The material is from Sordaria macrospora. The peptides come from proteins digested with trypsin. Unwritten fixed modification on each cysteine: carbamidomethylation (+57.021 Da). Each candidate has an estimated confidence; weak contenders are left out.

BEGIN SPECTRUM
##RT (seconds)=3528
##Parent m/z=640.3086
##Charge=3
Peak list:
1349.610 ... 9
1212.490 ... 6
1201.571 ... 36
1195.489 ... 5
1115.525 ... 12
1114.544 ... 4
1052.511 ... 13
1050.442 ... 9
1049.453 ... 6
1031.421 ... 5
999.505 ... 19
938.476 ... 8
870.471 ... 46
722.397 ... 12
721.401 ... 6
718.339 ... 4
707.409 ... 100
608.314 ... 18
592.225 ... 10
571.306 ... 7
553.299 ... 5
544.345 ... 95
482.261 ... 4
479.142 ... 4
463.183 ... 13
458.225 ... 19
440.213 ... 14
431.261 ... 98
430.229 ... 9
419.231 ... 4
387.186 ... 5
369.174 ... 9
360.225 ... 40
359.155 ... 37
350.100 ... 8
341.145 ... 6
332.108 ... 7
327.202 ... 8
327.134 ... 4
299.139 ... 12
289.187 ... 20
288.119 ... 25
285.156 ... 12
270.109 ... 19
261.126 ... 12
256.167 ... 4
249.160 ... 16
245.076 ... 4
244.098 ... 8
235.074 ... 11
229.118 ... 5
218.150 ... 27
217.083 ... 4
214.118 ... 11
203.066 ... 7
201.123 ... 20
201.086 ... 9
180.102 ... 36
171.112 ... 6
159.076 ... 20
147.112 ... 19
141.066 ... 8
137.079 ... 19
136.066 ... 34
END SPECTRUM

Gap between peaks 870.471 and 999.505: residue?
A gap of 129.034 fits glutamate (E), residue mass 129.043.

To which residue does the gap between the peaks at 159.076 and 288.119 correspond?
Here the gap is 129.043, a match for glutamate (E) with its residue mass of 129.043.

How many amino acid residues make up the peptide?
Length: 18 residues.

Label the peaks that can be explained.
m/z 141.066: b2-H2O
m/z 147.112: y1
m/z 159.076: b2
m/z 171.112: AV internal
m/z 201.086: EA internal
m/z 201.123: y2-NH3
m/z 203.066: SD internal
m/z 214.118: AAA internal
m/z 217.083: SE internal
m/z 218.150: y2
m/z 235.074: M[Oxidation]S internal
m/z 245.076: DE internal
m/z 256.167: IAA internal
m/z 261.126: LM[Oxidation] internal
m/z 270.109: b3-H2O
m/z 285.156: AAAA internal
m/z 288.119: b3
m/z 289.187: y3
m/z 299.139: YY-CO internal
m/z 327.134: YY internal
m/z 327.202: IAAA internal
m/z 332.108: SDE internal
m/z 341.145: b4-H2O
m/z 350.100: M[Oxidation]SD internal
m/z 359.155: b4
m/z 360.225: y4
m/z 387.186: SEAV internal
m/z 419.231: YIAA internal
m/z 430.229: a5
m/z 431.261: y5
m/z 440.213: b5-H2O
m/z 458.225: b5
m/z 463.183: LM[Oxidation]SD internal
m/z 479.142: M[Oxidation]SDE internal
m/z 544.345: y6
m/z 553.299: b6-H2O
m/z 571.306: b6
m/z 707.409: y7
m/z 718.339: b7
m/z 870.471: y8
m/z 999.505: y9
m/z 1031.421: b10-H2O
m/z 1049.453: b10
m/z 1114.544: y10
m/z 1201.571: y11

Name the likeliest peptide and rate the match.
ASEAVLM[Oxidation]SDEYYIAAAAK (confidence 0.99)

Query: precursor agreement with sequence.
theoretical_mz=640.3083; error=+0.5 ppm.